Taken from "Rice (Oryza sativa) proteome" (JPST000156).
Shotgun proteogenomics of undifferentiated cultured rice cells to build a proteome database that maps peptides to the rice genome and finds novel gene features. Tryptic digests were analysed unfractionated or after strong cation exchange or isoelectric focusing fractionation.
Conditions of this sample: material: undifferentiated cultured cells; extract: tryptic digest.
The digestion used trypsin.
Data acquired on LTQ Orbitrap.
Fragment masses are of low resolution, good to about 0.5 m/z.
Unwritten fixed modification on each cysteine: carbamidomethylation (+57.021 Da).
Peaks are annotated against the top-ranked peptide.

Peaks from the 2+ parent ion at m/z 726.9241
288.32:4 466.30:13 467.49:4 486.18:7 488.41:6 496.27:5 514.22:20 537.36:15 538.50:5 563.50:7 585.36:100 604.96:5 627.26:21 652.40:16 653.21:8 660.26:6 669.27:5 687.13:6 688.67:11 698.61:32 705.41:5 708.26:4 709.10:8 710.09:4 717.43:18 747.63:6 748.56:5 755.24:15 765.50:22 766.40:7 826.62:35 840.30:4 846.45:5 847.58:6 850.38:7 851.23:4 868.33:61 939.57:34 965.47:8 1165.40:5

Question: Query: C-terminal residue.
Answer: Arginine (R).

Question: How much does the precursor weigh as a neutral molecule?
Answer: In daltons, 1451.834, from (m/z − 1.00728) × 2.

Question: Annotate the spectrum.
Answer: 288.32 y_2 +LR, 488.41 y_4 +TV, 585.36 y_5 +P, 698.61 y_6 +I, 826.62 y_7 +Q, 939.57 y_8 +I, 514.22 b_5, 627.26 b_6 +I, 755.24 b_7 +Q, 868.33 b_8 +I, 965.47 b_9 +P, 496.27 b_5-H2O, 850.38 b_8-H2O, 486.18 a_5, 851.23 b_8-H2O M+1

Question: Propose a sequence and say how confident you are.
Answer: {"AVDDIIQIPTVLR": "firm, 99%"}

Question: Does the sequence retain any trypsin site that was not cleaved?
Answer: No missed sites.